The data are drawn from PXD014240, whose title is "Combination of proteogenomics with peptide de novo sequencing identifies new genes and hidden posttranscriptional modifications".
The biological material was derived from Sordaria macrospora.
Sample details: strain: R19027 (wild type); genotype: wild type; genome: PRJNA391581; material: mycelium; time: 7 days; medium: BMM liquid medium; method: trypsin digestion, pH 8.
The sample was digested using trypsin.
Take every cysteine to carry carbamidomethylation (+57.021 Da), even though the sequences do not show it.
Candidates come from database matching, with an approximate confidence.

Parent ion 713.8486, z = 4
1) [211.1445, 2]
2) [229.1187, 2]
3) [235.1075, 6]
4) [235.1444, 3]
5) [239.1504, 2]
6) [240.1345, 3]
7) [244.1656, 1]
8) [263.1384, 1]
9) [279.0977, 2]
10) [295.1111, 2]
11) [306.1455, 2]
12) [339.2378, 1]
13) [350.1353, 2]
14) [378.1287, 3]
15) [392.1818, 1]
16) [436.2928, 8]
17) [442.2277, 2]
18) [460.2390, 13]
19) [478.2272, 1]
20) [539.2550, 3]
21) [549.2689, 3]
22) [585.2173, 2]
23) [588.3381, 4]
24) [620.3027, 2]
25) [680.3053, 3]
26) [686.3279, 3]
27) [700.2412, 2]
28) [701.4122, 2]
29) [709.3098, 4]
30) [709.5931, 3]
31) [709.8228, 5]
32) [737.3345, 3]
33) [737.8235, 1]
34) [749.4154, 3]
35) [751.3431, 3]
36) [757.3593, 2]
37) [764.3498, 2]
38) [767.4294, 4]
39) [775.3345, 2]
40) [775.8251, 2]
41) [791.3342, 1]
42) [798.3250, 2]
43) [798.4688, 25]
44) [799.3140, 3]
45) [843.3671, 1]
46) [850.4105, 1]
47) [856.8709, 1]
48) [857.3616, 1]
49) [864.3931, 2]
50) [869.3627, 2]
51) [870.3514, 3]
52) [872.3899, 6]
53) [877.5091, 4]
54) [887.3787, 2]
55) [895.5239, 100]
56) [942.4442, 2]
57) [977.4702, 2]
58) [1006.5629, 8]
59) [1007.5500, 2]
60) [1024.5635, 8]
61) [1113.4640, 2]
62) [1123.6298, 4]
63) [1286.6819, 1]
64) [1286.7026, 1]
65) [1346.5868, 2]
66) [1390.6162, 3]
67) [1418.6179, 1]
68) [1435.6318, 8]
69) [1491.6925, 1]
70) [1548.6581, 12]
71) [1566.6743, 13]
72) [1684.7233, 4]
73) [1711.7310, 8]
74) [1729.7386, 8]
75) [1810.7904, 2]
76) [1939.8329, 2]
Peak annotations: y8 895.52; y7 798.47; y4 460.24; b14 1566.67; b14-H2O 1548.66; b15-H2O 1711.73; int(PPLK) 436.29; y9 1024.56; y9-H2O 1006.56; b15 1729.74; b13 1435.63; b4-H2O++ 235.11; y8-H2O 877.51; b13-H2O++ 709.31; y10 1123.63; y5 588.34; b7-NH3 799.31; b8-NH3 870.35; precursor-NH3++++ 709.59; int(YV-CO) 235.14; b2-NH3 240.13; int(YAA) 306.15; b6-NH3 700.24; b8-H2O 869.36; b10-NH3 1113.46; y9-NH3 1007.55; b2-H2O 239.15; b17-H2O 1939.83; b8 887.38; int(MY) 295.11; b7-H2O 798.33; b6-H2O++ 350.14; y6 701.41; int(PL) 211.14; int(VE) 229.12; b12-H2O 1346.59; y4-H2O 442.23; b14-NH3++ 775.33; b5-NH3 585.22; int(DY) 279.10; b16-H2O 1810.79; b15-NH3++ 856.87; y11 1286.70; int(YV) 263.14; int(PLK) 339.24; int(YVE) 392.18; int(AKDY) 478.23; b13-NH3 1418.62
Likeliest peptide: QKDDDDVAKDYAAMYVEPPLKPSEK [highly likely]
Mods: none
Precursor error: +2.3 ppm
Intensity explained: 81%
Backbone bonds with an ion: 10 of 24
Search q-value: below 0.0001
Source protein: tRNA-dihydrouridine(47) synthase [NAD(P)(+)] (SMACR_05742, A0A8S8ZJN4)
Location: 296-320
Protein's organism: Sordaria macrospora
Neutral mass: 2851.365 Da